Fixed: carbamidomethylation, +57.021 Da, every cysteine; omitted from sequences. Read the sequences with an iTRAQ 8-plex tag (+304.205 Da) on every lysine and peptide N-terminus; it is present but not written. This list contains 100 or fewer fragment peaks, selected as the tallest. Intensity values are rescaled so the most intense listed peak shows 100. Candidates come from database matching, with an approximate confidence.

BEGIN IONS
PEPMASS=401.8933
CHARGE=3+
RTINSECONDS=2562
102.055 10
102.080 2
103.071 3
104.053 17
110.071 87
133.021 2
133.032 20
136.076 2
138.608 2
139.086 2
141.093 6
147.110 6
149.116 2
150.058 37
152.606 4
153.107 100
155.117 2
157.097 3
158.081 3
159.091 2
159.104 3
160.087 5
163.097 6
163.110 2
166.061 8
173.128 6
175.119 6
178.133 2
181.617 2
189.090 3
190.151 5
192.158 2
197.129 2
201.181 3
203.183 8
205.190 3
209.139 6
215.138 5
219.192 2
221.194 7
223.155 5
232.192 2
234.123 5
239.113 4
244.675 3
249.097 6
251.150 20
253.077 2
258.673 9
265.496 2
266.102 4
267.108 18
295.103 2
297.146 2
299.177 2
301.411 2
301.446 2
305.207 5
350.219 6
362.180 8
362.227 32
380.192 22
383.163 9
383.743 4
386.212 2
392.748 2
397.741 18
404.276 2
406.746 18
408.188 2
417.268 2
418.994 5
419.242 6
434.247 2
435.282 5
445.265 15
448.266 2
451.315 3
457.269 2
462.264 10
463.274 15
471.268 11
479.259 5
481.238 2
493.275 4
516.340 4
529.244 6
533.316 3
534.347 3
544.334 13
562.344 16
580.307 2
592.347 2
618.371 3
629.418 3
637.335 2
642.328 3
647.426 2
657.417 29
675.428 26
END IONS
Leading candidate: GTVIHELM (98%)
Modified residues: only the fixed ones
Chemical formula: C46[13C]7H90N13[15N]O15S
Monoisotopic mass: 1202.6636 Da
Precursor error: -4.6 ppm
Share of listed intensity explained: 57%
Backbone bonds with an ion: 7 of 7
Peptide ends: one end was not made by the enzyme
Stretches of unproven order: none
Ion assignments: immonium E (102.055), immonium M (104.053), immonium H (110.071), y1 (150.058), internal-IH-CO (223.155), internal-HE-CO (239.113), internal-HE-H2O (249.097), internal-IH (251.150), internal-HE (267.108), internal-VIH (350.219), internal-IHE-H2O (362.180), b1 (362.227), internal-IHE (380.192), b5-H2O(2+) (397.741), b5(2+) (406.746), a2 (435.282), b2-H2O (445.265), b6-H2O(2+) (462.264), b2 (463.274), b6(2+) (471.268), internal-VIHE (479.259), internal-IHEL (493.275), y4 (529.244), a3 (534.347), b3-H2O (544.334), b3 (562.344), y5 (642.328), b4-H2O (657.417), b4 (675.428)

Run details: Organism(s): Penaeus vannamei. Recorded for this sample: material: hepatopancreas; treatment: white spot syndrome virus infection; time: 12 h post infection. Digestion: trypsin. Measured on Q Exactive HF.